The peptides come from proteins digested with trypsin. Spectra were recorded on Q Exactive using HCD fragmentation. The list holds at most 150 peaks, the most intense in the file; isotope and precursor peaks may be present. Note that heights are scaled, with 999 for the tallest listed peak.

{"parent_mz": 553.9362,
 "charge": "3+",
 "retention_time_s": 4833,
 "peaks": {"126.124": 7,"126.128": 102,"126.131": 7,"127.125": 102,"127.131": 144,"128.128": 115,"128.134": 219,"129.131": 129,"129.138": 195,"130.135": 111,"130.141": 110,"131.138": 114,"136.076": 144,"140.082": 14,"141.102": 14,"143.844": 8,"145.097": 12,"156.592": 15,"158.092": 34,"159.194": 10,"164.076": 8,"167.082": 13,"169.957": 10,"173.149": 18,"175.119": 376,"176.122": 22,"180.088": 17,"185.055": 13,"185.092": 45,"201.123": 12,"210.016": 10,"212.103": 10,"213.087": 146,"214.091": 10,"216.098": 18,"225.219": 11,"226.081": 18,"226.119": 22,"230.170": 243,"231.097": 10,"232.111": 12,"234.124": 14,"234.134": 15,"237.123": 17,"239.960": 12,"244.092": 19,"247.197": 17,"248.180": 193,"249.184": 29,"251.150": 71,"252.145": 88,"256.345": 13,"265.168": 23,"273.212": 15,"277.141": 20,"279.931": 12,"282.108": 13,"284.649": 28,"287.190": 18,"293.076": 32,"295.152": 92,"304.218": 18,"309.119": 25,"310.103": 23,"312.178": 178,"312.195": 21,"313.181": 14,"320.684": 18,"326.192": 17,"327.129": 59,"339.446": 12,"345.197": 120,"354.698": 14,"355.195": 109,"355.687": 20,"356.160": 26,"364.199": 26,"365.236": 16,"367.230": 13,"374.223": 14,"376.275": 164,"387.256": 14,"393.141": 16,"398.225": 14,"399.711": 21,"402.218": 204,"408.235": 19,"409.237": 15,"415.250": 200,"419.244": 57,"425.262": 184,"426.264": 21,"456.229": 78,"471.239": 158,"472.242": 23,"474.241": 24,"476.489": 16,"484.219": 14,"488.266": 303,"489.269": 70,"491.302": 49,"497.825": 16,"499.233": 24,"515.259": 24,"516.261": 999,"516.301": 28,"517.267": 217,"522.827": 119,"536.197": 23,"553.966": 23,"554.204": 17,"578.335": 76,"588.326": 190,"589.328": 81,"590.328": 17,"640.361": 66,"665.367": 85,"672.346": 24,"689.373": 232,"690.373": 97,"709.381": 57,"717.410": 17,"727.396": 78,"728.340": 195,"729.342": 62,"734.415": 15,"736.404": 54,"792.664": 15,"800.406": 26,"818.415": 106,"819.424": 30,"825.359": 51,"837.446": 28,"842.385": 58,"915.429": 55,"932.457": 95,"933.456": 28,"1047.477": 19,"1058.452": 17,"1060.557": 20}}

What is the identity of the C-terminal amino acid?
Arginine (R)

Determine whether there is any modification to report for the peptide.
Yes. The peptide carries the following: a TMT 6/10/11-plex tag on the N-terminus.

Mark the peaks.
y1 +R	175.119
y2 +H	312.178
y2^2+	156.592
y3 +L	425.262
y4 +Y	588.326
y5 +T	689.373
y6 +E	818.415
y7 +N	932.457
y8 +D	1047.477
b1 +[TMT6plex]-D	345.197
b2 +G	402.218
b3 +N	516.261
b5 +PD	728.340
b6 +N	842.385
y1-NH3	158.092
y2-NH3	295.152
y3-NH3	408.235
y5-NH3	672.346
y6-H2O	800.406
y7-NH3	915.429
b3-NH3	499.233
b6-NH3	825.359
a2	374.223
a3	488.266
internal PD-CO	185.092
internal NP	212.103
internal PD	213.087
internal NE-CO	216.098
internal NE-H2O	226.081
internal ET	231.097
internal NE	244.092
internal LH	251.150
internal NPD	327.129
internal TYLH	515.259
immonium Y	136.076
intact tag	230.170
tag reporter	126.124
tag reporter	126.128
tag reporter	126.131
tag reporter	127.125
tag reporter	127.131
tag reporter	128.128
tag reporter	128.134
tag reporter	129.131
tag reporter	129.138
tag reporter	130.135
tag reporter	130.141
tag reporter	131.138
y1 13C	176.122
internal PD 13C	214.091
y2 13C	313.181
y3 13C	426.264
a3 13C	489.269
b3 13C	517.267
y4 13C	589.328
y4 13C2	590.328
y5 13C	690.373
b5 13C	729.342
y6 13C	819.424
y7 13C	933.456

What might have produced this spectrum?
[TMT6plex]-DGNPDNETYLHR
Confidence: 99%
Lower-ranked matches: -